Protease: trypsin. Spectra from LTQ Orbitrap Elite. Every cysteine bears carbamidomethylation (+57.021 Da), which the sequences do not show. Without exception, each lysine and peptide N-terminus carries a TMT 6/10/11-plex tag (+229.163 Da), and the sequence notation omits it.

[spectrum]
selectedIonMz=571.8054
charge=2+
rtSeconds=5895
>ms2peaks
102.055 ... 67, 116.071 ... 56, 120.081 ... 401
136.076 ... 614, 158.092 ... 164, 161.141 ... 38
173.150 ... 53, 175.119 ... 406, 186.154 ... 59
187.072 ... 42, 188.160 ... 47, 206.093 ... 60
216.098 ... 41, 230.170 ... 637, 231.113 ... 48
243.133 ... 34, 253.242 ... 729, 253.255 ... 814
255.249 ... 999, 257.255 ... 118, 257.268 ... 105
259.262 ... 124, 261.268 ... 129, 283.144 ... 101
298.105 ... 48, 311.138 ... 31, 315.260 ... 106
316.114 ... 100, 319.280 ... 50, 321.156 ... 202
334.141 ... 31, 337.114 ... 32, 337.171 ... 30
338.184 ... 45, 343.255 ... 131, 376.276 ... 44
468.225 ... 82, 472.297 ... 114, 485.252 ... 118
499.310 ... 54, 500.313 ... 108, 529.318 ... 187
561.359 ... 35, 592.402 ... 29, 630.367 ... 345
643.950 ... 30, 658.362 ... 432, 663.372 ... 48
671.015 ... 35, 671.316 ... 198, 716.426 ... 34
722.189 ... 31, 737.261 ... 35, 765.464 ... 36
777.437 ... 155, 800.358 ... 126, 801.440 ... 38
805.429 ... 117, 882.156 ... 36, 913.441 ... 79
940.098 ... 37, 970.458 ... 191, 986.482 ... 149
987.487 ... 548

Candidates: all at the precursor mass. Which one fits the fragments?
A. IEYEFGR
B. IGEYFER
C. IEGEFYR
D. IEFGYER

Answer: C (IEGEFYR). Matched b and y ions stand at 5 for A, 4 for B, 10 for C and 5 for D.

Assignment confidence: almost certain, 99%
What each peak is: 175.119 y1 | 338.184 y2 | 485.252 y3 | 671.316 y5 | 800.358 y6 | 343.255 b1 | 472.297 b2 | 529.318 b3 | 658.362 b4 | 805.429 b5 | 158.092 y1-17 | 321.156 y2-17 | 468.225 y3-17 | 315.260 a1 | 630.367 a4 | 777.437 a5 | 298.105 internal EGE-18 | 316.114 internal EGE | 334.141 internal GEF | 102.055 imm E | 120.081 imm F | 136.076 imm Y | 230.170 tag ion